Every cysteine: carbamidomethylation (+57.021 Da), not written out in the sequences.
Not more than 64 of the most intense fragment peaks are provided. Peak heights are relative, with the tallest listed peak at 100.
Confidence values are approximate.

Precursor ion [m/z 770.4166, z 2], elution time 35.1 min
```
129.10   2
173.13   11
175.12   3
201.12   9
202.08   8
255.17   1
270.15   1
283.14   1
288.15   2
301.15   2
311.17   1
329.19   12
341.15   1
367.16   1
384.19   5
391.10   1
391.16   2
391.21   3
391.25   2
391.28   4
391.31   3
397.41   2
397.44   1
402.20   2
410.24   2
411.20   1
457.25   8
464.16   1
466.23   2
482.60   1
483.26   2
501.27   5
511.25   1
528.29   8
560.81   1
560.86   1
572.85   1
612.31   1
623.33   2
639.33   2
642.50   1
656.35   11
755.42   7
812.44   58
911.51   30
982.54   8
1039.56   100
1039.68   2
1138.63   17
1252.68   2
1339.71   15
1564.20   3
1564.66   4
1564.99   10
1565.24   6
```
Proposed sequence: TVSNVGAVGVQAGAPGR [confident, 99%]
PTMs: none; Chemical formula: C64H110N22O22; Share of listed intensity explained: 84%; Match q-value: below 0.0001; Precursor neutral mass: 1538.819 Da; Order taken from the database: T1-V2, G13-A14, P15-G16
Interpreted peaks:
175.12	y1
329.19	y3
457.25	y5
528.29	y6
656.35	y7
755.42	y8
812.44	y9
911.51	y10
982.54	y11
1039.56	y12
1138.63	y13
1252.68	y14
1339.71	y15
201.12	b2
288.15	b3
402.20	b4
501.27	b5
639.33	y7-17
270.15	b3-18
384.19	b4-18
483.26	b5-18
173.13	a2
202.08	internal SN
283.14	internal GAPG
301.15	internal VSN

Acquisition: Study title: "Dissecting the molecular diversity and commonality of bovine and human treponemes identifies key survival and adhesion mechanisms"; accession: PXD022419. The enzyme used for digestion was trypsin. Acquisition was done on Q Exactive.